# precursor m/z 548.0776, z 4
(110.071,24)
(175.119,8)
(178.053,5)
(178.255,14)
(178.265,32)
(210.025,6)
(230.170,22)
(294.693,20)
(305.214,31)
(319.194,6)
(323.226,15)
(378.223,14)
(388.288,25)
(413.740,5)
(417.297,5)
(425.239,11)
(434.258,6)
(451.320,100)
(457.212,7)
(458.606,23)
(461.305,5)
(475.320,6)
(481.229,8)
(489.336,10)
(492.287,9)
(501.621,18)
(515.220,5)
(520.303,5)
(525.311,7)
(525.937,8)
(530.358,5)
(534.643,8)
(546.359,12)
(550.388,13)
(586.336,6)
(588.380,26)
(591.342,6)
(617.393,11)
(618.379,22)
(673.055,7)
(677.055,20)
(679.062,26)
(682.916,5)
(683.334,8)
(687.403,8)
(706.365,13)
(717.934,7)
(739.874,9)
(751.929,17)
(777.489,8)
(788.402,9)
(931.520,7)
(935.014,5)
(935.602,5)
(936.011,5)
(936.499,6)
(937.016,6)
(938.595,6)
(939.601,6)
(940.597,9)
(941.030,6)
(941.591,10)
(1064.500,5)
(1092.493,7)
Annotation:
H immonium 110.071
y2++ 294.693
cleaved tag 305.214
b4++ 378.223
b5++ 413.740
y1 451.320
b7+++ 458.606
b2 489.336
b8+++ 501.621
b9+++ 534.643
y2 588.380
b3 618.379
b7++ 687.403
y7++ 717.934
b8++ 751.929
y5 931.520
Suggested sequence: [+304.2071]-ALEHAK[+304.2071]DEVHK[+304.2071] (almost certain, 99%)
Modifications: a TMTpro tag on the N-terminus, a TMTpro tag on K6 and a TMTpro tag on K11; Monoisotopic mass: 2188.2786 Da; Bonds covered: 9 of 10; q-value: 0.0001; Source protein: Fibronectin type III and SPRY domain-containing protein 2 (Fsd2, Q8BZ52); Location: 175-185; Stretches of unproven order: A1-L2

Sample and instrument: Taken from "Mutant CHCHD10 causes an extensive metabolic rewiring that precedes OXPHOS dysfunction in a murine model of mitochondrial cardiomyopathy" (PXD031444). The sample was taken from Mus musculus. Sample conditions: material: heart. The protease here was trypsin. The spectra come from Orbitrap Fusion Lumos, and fragmentation was by HCD.